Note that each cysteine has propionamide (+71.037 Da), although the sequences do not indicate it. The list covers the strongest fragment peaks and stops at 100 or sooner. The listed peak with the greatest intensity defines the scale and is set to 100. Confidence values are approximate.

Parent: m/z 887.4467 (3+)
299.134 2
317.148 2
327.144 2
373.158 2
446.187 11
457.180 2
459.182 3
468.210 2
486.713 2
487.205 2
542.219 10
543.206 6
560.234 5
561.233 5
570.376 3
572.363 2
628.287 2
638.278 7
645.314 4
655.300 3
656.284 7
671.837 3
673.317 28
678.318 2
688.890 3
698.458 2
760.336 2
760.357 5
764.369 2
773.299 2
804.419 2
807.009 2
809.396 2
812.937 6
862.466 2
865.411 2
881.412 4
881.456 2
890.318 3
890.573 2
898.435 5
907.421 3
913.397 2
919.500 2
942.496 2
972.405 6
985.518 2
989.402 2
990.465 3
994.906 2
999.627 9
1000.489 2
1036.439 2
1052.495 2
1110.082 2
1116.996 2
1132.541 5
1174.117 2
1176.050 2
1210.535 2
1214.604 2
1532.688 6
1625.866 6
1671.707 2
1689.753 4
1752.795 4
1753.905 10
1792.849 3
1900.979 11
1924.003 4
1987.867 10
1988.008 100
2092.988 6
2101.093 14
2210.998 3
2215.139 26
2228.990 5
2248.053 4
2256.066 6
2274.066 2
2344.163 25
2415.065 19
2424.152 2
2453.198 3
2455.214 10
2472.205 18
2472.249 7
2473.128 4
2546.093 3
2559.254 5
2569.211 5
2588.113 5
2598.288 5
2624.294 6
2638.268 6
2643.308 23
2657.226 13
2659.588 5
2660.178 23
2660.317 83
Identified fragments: 1988.008: y17+; 2660.317: prec+; 673.317: b6+; 2215.139: y19+; 2344.163: y20+; 2101.093: y18+; 1900.979: y16+; 446.187: b4+; 542.219: b5-H2O+; 1753.905: y15+; 2455.214: y21-NH3+; 999.627: y9+; 656.284: b6-NH3+; 2472.249: y21+; 812.937: y14++; 543.206: b5-NH3+; 2559.254: y22+; 560.234: b5+; 760.357: b7+; 1924.003: y17-CH4SO+; 459.182: internal SQEN; 655.300: b6-H2O+; 907.421: b8+; 688.890: y12++; 299.134: b3-H2O+; 804.419: y14-NH3++; 317.148: b3+; 985.518: y17-H2O++; 881.456: prec-H2O+++; 698.458: y6+
Match: TSQENISFETM[+15.9949]YDVLSTKPVLNK
Chance of being right: 0.99
PTMs: oxidation on M11 | Calculated monoisotopic mass: 2659.3051 Da | Error: +4.9 ppm | Cleavages seen: 12 of 22 | Protein match: Acid ceramidase (ASAH1, Q13510) | Protein's organism: Homo sapiens | Precursor neutral mass: 2659.318 Da | Order not shown by the fragments: T10-M11, Y12-V14, L15-T17, K18-K23

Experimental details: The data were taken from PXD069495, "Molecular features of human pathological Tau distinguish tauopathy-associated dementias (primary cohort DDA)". Derived from Homo sapiens. Recorded for this sample: material: cerebral cortex; clinical group: chronic traumatic encephalopathy; extract: sarkosyl-insoluble fraction. The protease used was trypsin. The mass spectrometer was timsTOF Pro.